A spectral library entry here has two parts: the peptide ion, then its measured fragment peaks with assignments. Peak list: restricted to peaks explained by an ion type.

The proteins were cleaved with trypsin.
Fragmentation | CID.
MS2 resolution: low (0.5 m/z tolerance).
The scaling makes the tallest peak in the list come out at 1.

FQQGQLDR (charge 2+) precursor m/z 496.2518
175.08 (0.04) y1
258.94 (0.16) b2-NH3
276.04 (0.57) b2
290.07 (0.07) y2
358.64 (0.02) y6 2+
387.04 (0.03) b3-NH3
403.06 (0.14) y3
404.03 (0.17) b3
405.17 (0.06) b3 iso1
422.74 (0.09) y7 2+
460.98 (0.03) b4
531.09 (0.05) y4
531.93 (0.02) y4 iso1
572.09 (0.02) b5-NH3
573.25 (0.01) b5-NH3 iso1
588.10 (0.41) y5
699.12 (0.10) y6-NH3
700.10 (0.03) y6-NH3 iso1
716.13 (1.00) y6
717.13 (0.37) y6 iso1
Posterior probability: 99%

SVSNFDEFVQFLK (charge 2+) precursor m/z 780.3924
407.14 (0.39) y3
408.26 (0.14) y3 iso1
517.10 (0.23) b5-H2O or y4-H2O
518.09 (0.24) b5-NH3 or y4-NH3
535.12 (0.81) y4 or b5
633.01 (0.11) b6-NH3
634.20 (0.28) y5
650.10 (0.15) b6
687.75 (1.00) y11 2+
771.08 (0.14) p-H2O 2+
908.12 (0.13) b8-H2O
910.15 (0.17) y7
926.09 (0.09) b8
1025.19 (0.66) y8 or b9
1153.20 (0.15) b10
1154.21 (0.14) b10 iso1
1172.30 (0.18) y9
1173.17 (0.12) y9 iso1
1373.28 (0.19) y11
Posterior probability: 90%